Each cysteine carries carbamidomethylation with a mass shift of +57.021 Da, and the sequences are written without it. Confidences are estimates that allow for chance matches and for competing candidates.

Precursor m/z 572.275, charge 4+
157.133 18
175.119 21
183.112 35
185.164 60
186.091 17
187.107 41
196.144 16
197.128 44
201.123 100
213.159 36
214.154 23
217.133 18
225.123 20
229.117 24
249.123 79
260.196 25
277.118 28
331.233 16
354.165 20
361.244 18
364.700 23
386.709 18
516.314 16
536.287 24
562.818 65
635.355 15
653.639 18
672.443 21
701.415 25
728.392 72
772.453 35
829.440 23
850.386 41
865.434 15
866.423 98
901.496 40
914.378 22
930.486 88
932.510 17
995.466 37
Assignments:
175.119  y1
201.123  a2
229.117  b2
386.709  y6++
536.287  y4
635.355  y5
653.639  y17+++
Peptide matches: {"EVVAGSHELGQDYEHVTM[Oxidation]LR": "highly likely, 90%"}
Formula: C97H152N28O34S; Calculated monoisotopic mass: 2285.0746 Da; Cleavages seen: 6 of 19; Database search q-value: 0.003; Organism: Danio rerio; Measured neutral mass: 2285.071 Da

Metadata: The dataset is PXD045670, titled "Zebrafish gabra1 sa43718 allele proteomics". The sample under study is from Danio rerio. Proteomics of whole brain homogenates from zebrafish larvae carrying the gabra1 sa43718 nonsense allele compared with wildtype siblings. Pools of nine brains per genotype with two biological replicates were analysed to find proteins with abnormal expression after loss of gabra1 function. TCA precipitation, PreOmics iST tryptic digestion, C18 nanoLC (180 min gradient), Q Exactive Plus DDA top10 positive mode, label-free spectral counts. Sample details: material: whole brain homogenate. Digestion protease: trypsin.